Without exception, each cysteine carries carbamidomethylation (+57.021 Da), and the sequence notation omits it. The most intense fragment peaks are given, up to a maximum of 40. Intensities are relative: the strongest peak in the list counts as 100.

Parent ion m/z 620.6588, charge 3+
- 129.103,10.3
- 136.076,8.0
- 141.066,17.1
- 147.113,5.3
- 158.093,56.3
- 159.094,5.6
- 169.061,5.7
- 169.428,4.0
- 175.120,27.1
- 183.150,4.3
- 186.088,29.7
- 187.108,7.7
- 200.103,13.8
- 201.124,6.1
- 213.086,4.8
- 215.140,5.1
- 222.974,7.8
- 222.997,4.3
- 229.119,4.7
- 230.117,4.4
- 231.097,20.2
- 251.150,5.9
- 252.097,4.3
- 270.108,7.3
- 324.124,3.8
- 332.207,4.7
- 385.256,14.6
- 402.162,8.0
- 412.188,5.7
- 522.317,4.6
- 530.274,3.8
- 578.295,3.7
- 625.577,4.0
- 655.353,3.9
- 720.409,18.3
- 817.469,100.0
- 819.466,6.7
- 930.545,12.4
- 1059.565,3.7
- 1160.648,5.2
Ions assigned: 158.093 = a2 | 169.061 = b2-NH3 | 175.120 = y1 | 186.088 = b2 | 200.103 = int. AQ | 213.086 = int. TE-H2O | 231.097 = int. TE | 270.108 = b3-NH3 | 385.256 = y3 | 402.162 = b4 | 522.317 = y4 | 530.274 = int. PPTHP | 720.409 = y6 | 817.469 = y7 | 930.545 = y8 | 1160.648 = y10
Best candidate: NATDVAQTELPPTHPIR
Reliability: high
Modified residues: none | Calculated mass: 1858.9537 Da | Intensity explained: 70% | Bonds covered: 9 of 16 | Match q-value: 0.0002 | Source protein: 14-3-3 domain-containing protein (SMACR_00625, A0A8S8ZRF9) | Residues: 153-169 | Organism: Sordaria macrospora | Precursor neutral mass: 1858.955 Da | Residues whose order the peaks leave open: N1-A2, T3-D4, V5-Q7, T8-E9, P12-T13, P15-I16

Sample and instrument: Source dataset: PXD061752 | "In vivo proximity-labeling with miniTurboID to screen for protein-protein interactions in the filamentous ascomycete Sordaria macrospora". The biological material was derived from Sordaria macrospora. Conditions of this sample: material: mycelium, biotin affinity-enriched proteins; medium: Biomalt maize medium. enzyme=trypsin. Instrument of acquisition: Q Exactive HF. These are deconvoluted peaks, so an ion of higher charge, the precursor included, can appear at its 1+ m/z.